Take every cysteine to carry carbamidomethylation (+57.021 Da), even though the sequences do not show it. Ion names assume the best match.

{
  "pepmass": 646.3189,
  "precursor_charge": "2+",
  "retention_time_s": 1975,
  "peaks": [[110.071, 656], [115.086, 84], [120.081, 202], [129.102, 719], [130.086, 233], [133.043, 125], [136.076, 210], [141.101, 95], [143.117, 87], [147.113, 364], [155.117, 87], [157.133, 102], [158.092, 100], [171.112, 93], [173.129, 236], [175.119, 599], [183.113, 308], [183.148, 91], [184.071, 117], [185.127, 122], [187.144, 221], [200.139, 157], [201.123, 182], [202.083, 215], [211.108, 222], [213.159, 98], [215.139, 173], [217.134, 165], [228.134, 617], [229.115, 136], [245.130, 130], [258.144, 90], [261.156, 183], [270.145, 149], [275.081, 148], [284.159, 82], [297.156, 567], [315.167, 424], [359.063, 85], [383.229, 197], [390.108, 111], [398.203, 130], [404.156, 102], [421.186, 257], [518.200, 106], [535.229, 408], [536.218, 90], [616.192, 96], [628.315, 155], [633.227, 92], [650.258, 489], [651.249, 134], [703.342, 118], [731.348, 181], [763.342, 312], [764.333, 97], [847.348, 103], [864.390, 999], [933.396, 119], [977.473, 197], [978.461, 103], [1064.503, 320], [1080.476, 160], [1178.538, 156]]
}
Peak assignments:
- 147.113: y1
- 261.156: y2
- 421.186: y3
- 535.229: y4
- 650.258: y5
- 763.342: y6
- 864.390: y7
- 977.473: y8
- 1064.503: y9
- 1178.538: y10
- 228.134: b2
- 315.167: b3
- 129.102: y1-18
- 130.086: y1-17
- 404.156: y3-17
- 518.200: y4-17
- 633.227: y5-17
- 211.108: b2-17
- 297.156: b3-18
- 200.139: a2
- 173.129: internal-SI-28
- 183.113: internal-SI-18
- 184.071: internal-NS-18
- 187.144: internal-IT-28
- 201.123: internal-SI
- 202.083: internal-NS
- 215.139: internal-IT
- 275.081: internal-NC
- 390.108: internal-DNC
- 133.043: immonium C(cam)
Best candidate: INSITIDNCNK (secure)
Chemical formula: C52H90N16O20S | Calculated mass: 1290.6238 Da | Bonds covered: 10 of 10 | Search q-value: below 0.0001 | Protein: Cyclase associated actin cytoskeleton regulatory protein 2 (CAP2, A0A5F9CMK0) | Organism: Oryctolagus cuniculus

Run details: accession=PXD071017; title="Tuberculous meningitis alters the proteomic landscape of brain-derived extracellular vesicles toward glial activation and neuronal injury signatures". The biological source of the sample is Oryctolagus cuniculus. Sample conditions: material: brain-derived extracellular vesicles. The enzyme used for digestion was trypsin. Run on Orbitrap Exploris 240.